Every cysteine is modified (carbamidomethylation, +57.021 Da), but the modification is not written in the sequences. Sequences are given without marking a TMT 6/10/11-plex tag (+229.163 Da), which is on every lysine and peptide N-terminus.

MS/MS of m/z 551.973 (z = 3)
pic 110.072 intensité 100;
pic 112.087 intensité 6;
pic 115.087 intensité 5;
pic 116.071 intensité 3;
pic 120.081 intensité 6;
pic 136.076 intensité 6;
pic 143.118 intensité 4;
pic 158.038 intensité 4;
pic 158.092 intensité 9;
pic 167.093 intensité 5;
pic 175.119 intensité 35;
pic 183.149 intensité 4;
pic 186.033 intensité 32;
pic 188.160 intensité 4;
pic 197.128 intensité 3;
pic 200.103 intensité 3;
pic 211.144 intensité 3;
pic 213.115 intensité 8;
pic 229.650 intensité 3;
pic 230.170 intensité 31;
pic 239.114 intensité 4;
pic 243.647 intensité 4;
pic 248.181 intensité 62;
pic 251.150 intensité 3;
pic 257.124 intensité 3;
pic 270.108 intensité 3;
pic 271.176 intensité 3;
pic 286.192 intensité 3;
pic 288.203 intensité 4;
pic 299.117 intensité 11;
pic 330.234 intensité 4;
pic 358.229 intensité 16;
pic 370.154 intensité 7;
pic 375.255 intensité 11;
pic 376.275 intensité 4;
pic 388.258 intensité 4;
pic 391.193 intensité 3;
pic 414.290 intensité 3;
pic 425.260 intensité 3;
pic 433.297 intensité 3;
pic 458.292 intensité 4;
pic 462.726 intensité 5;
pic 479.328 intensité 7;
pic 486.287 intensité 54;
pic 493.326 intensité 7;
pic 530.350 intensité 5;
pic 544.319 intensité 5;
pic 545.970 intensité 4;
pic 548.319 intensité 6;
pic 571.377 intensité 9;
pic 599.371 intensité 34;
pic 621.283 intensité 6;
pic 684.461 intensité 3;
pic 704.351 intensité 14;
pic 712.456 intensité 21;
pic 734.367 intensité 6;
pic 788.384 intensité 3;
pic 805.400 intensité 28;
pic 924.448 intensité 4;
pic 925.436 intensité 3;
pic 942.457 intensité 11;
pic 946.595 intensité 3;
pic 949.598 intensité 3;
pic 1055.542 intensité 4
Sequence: QQILHTCQQLR [0.99]
Molecular formula: C67[13C]4H121N22[15N]O20S
Theoretical neutral mass: 1652.8983 Da
Backbone bonds with an ion: 9 of 10
Measured neutral mass: 1652.897 Da
Stretches of unproven order: none
Matched peaks: 175.12 is y1 +R | 288.20 is y2 +L | 544.32 is y4 +QQ | 704.35 is y5 +C | 805.40 is y6 +T | 942.46 is y7 +H | 1055.54 is y8 +L | 358.23 is b1 +Q | 486.29 is b2 +Q | 599.37 is b3 +I | 712.46 is b4 +L | 425.26 is b5++ +H | 158.09 is y1-NH3 | 271.18 is y2-NH3 | 924.45 is y7-H2O | 925.44 is y7-NH3 | 462.73 is y7-H2O++ | 330.23 is a1 | 458.29 is a2 | 571.38 is a3 | 684.46 is a4 | 545.97 is precursor-H2O+++ | 239.11 is HT internal | 251.15 is LH internal | 257.12 is QQ internal | 110.07 is H immonium | 112.09 is R-NH3 immonium | 230.17 is tag ion

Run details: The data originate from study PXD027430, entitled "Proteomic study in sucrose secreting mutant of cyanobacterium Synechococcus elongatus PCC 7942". The specimen is from Synechococcus elongatus PCC 7942 = FACHB-805. The sample: strain: PCC 7942. Protease used: trypsin. What were the spectra measured on? Q Exactive HF.